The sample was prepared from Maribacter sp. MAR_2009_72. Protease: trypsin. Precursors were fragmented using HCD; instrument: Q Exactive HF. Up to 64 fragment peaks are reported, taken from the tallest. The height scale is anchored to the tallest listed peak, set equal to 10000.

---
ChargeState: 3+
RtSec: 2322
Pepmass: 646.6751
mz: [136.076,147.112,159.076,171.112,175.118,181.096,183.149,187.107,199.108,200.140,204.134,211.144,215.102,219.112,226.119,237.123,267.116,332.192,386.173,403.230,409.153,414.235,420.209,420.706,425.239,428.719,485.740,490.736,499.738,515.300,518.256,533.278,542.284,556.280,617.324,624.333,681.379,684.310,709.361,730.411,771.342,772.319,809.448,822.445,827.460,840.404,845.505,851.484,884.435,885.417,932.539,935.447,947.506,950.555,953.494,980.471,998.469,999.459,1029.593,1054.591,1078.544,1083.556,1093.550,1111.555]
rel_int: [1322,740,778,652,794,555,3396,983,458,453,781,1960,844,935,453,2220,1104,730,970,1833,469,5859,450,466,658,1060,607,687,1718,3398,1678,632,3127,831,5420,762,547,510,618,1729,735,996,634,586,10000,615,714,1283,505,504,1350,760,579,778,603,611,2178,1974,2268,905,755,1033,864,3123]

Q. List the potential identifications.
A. ASMKEHSIGGIPIVDAQGK
Estimated probability: 0.99
Other contenders: nothing close

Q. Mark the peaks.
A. 147.11 y1 +K; 204.13 y2 +G; 332.19 y3 +Q; 403.23 y4 +A; 518.26 y5 +D; 617.32 y6 +V; 730.41 y7 +I; 827.46 y8 +P; 414.24 y8++; 1054.59 y11 +GGI; 159.08 b2 +AS; 684.31 b6; 771.34 b7 +S; 386.17 b7++; 884.44 b8 +I; 998.47 b10 +GG; 499.74 b10++; 1111.56 b11 +I; 556.28 b11++; 187.11 y2-NH3; 809.45 y8-H2O; 980.47 b10-H2O; 490.74 b10-H2O++; 1093.55 b11-H2O; 1083.56 a11; 171.11 internal-IG; 183.15 internal-IP-CO; 211.14 internal-IP; 215.10 internal-VD; 425.24 internal-PIVD; 624.33 internal-PIVDAQ

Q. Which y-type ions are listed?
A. y1, y2, y3, y4, y5, y6, y7, y8 and y11.